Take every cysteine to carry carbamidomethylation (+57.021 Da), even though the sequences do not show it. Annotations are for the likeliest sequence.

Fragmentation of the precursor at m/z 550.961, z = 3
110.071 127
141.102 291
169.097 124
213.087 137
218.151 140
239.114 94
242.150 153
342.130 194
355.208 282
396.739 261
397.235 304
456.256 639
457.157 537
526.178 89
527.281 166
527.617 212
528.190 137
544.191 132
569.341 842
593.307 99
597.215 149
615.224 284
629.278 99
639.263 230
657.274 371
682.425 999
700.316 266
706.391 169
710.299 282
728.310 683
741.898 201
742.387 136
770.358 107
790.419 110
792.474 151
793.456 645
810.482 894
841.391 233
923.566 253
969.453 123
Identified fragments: imm. H (110.071), a2 (141.102), b2 (169.097), int PD (213.087), y2 (218.151), int TH (239.114), int IQ (242.150), int PDE (342.130), y3 (355.208), y7-H2O++ (396.739), y7-NH3++ (397.235), y4 (456.256), int PDED (457.157), y14+++ (527.281), y14+++ isotope (527.617), b5 (528.190), int PDEDS (544.191), y5 (569.341), b6-H2O (597.215), b6 (615.224), int PDEDSL (657.274), y6 (682.425), a7 (700.316), b7-H2O (710.299), b7 (728.310), y13++ (741.898), y14++ (790.419), y7-H2O (792.474), y7-NH3 (793.456), y7 (810.482), b8 (841.391), y8 (923.566), b9 (969.453)
Sequences that fit:
* APDEDSLIQLLTHAK | very strong
Modified residues: none
Formula: C72H119N19O25
Theoretical neutral mass: 1649.8625 Da
Intensity explained: 92%
Bonds covered: 11 of 14
Protein match: Peptidyl-tRNA hydrolase 2, mitochondrial (Ptrh2, F6S1A7)
Position in protein: 122-136
Order not fixed by the main ion series: D3-D5, A14-K15

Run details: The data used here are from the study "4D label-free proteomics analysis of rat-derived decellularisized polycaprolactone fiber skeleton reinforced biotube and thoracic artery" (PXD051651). The origin of the sample is Rattus norvegicus. The study profiles the proteins in two decellularized rat-derived scaffolds to judge their capacity to induce vascular regeneration as vascular grafts. It compares a decellularized polycaprolactone fiber skeleton reinforced biotube with decellularized thoracic artery using label-free proteomics. The sample: material: decellularized polycaprolactone fiber reinforced biotube. Digest: trypsin. Instrument: Orbitrap Fusion, HCD.